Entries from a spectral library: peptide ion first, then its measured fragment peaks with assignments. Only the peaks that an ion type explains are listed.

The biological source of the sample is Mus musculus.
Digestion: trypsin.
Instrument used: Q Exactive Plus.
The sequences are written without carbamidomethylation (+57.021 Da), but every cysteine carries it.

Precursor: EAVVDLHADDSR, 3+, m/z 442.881
102.055 | 113 [a1]
110.071 | 609 [imm. H]
158.092 | 132 [y1-NH3]
173.092 | 212 [a2]
175.119 | 256 [y1]
183.076 | 174 [b2-H2O]
201.086 | 116 [b2]
251.150 | 127 [int(LH)]
262.151 | 1000 [y2]
350.653 | 716 [y6++]
366.175 | 94 [int(DLH)]
377.175 | 102 [y3]
407.197 | 264 [y7++]
439.157 | 169 [int(HADD)]
464.708 | 367 [y8++]
492.202 | 109 [y4]
514.243 | 378 [b5]
563.240 | 665 [y5]
700.299 | 315 [y6]
928.408 | 116 [y8]
Confidence in the match: 99%

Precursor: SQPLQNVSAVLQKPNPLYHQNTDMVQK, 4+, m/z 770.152
211.144 | 373 [int(PL)]
216.097 | 1000 [b2]
242.149 | 449 [int(LQ)]
243.108 | 236 [int(QN)]
257.159 | 302 [y2-H2O]
258.144 | 361 [y2-NH3]
275.170 | 130 [y2]
339.203 | 604 [int(QPL)]
453.243 | 400 [int(PLQN)]
505.279 | 269 [y4]
552.310 | 367 [int(PLQNV)]
737.356 | 137 [y12++]
835.395 | 223 [y7]
842.906 | 703 [y14++]
906.955 | 236 [y15++]
962.475 | 316 [y16-NH3++]
963.461 | 284 [y8]
1027.526 | 257 [y17++]
1100.509 | 391 [y9]
1112.575 | 258 [y19++]
1156.101 | 558 [y20++]
1262.653 | 330 [y22++]
1473.719 | 221 [y12]
1684.828 | 425 [y14]
Confidence in the match: 99%

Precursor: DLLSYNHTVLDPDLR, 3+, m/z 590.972
136.075 | 276 [imm. Y]
175.119 | 137 [y1]
199.180 | 65 [int(LL-CO)]
201.123 | 1000 [a2]
227.175 | 48 [int(LL)]
229.116 | 251 [b2]
288.203 | 642 [y2]
500.283 | 397 [y4]
715.365 | 37 [y12++]
728.395 | 73 [y6]
827.467 | 50 [y7]
928.504 | 136 [y8]
Confidence in the match: 99%

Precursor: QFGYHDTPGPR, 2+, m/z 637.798
110.071 | 409 [imm. H]
136.075 | 620 [imm. Y]
175.118 | 130 [y1]
248.138 | 190 [a2]
253.093 | 105 [int(HD)]
255.144 | 90 [y2-NH3]
258.123 | 84 [b2-H2O]
276.134 | 95 [b2]
333.153 | 90 [b3]
390.192 | 432 [y7++]
409.218 | 99 [y4-NH3]
426.245 | 346 [y4]
500.234 | 183 [y9++]
527.292 | 683 [y5]
573.767 | 116 [y10++]
616.248 | 98 [b5-NH3]
628.792 | 673 [precursor-H2O++]
629.286 | 1000 [precursor-NH3++]
642.318 | 524 [y6]
730.289 | 133 [b6-H2O]
731.277 | 162 [b6-NH3]
779.378 | 472 [y7]
942.433 | 98 [y8]
999.461 | 431 [y9]
Confidence in the match: 99%

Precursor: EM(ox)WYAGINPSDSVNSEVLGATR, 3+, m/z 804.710
175.118 | 325 [y1]
277.085 | 123 [b2]
300.118 | 240 [int(PSD)]
404.226 | 491 [y4]
445.155 | 414 [b3-H2O]
517.310 | 518 [y5]
608.216 | 237 [b4-H2O]
616.376 | 273 [y6]
745.414 | 225 [y7]
832.452 | 341 [y8]
946.495 | 1000 [y9]
1132.593 | 133 [y11]
1247.607 | 231 [y12]
1431.695 | 119 [y14]
Confidence in the match: 99%

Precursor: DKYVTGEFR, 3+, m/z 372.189
84.045 | 328 [imm. E-H2O]
84.081 | 662 [imm. K-NH3]
88.040 | 174 [a1]
102.055 | 274 [imm. E]
120.081 | 515 [imm. F]
136.076 | 481 [imm. Y]
141.065 | 104 [int(TG-H2O)]
158.092 | 156 [y1-NH3]
159.076 | 213 [int(TG)]
175.119 | 729 [y1]
226.119 | 205 [y3++]
244.129 | 249 [b2]
305.160 | 171 [y2-NH3]
322.187 | 939 [y2]
389.182 | 189 [b3-H2O]
407.193 | 278 [b3]
451.231 | 247 [y3]
490.236 | 153 [y4-H2O]
500.273 | 110 [y8++]
506.260 | 254 [b4]
508.250 | 1000 [y4]
609.300 | 189 [y5]
Confidence in the match: 99%